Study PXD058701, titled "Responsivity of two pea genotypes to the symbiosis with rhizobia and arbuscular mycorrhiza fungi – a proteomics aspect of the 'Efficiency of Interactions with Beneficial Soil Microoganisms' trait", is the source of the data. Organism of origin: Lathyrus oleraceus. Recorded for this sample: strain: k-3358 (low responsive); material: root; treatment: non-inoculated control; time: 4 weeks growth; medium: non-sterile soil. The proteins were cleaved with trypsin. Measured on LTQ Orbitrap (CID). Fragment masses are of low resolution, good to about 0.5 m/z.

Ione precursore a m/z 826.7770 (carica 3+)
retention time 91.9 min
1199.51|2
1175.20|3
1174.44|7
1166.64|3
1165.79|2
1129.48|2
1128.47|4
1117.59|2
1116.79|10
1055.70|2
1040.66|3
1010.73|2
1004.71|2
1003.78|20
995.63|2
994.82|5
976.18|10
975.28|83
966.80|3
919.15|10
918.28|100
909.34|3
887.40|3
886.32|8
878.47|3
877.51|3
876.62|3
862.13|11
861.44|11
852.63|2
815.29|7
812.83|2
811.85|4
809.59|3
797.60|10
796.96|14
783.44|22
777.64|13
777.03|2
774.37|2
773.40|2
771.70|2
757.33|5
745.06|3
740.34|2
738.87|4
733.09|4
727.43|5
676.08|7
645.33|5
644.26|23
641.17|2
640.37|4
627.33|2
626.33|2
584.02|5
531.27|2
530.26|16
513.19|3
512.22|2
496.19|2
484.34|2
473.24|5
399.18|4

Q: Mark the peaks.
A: 473.24 = y4, 530.26 = y5 +G, 644.26 = y6 +N, 757.33 = y7 +I, 886.32 = y8 +E, 1128.47 = y10 +NK, 1199.51 = y11 +A, 727.43 = b7, 1166.64 = b12, 640.37 = b13++ +I, 796.96 = b16++ +ANK, 861.44 = b17++ +E, 918.28 = b18++ +I, 975.28 = b19++ +N, 1003.78 = b20++ +G, 1116.79 = b22++ +PE, 783.44 = b23+++ +D, 512.22 = y5-H2O, 626.33 = y6-H2O, 531.27 = y5 13C, 645.33 = y6 13C, 887.40 = y8 13C, 1129.48 = y10 13C

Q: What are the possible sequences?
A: {"SGVKLEIPDGAVIANKEINGPEDL": "99%"}